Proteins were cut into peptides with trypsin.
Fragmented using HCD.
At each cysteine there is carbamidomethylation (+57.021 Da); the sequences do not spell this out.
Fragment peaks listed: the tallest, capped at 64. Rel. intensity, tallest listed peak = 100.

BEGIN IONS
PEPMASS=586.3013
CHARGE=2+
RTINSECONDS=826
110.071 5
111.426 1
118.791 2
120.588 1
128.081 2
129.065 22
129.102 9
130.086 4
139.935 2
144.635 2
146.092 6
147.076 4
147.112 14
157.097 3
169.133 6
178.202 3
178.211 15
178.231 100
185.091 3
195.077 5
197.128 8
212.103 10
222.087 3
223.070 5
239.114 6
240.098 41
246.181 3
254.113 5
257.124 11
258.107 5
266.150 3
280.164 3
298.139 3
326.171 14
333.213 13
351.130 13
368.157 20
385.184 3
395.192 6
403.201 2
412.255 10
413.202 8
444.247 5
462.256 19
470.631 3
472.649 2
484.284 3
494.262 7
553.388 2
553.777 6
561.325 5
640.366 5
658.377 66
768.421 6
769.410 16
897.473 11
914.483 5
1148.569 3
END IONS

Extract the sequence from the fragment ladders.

Precursor m/z 586.3013, charge 2+, neutral mass 1170.588 Da.

Series: y; read from: C-terminus; start: water plus a proton (19.018):
y1 147.112: +128.094 = K
y2 246.181: +99.069 = V
y3 333.213: +87.032 = S
y4 462.256: +129.043 = E
y5 561.325: +99.069 = V
y6 658.377: +97.052 = P
Final y -> MH+: 513.22 = residues left unassigned

So far the sequence reads {513.22}PVESVK, with masses in place of the unread parts.

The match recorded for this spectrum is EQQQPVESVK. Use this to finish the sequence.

The gap of 513.22 is EQQQ, calculated 513.218.
The peptide's calculated mass is 1170.588 Da.

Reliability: 0.99
Fragment ions: 129.102 y1-H2O+ | 130.086 y1-NH3+ | 147.112 y1+ | 169.133 internal PV-CO | 197.128 internal PV | 240.098 b2-H2O+ | 246.181 y2+ | 257.124 internal QQ | 258.107 b2+ | 326.171 internal PVE | 333.213 y3+ | 368.157 b3-H2O+ | 385.184 internal QQQ | 413.202 internal PVES | 444.247 y4-H2O+ | 462.256 y4+ | 561.325 y5+ | 640.366 y6-H2O+ | 658.377 y6+ | 768.421 y7-H2O+ | 769.410 y7-NH3+ | 897.473 y8-NH3+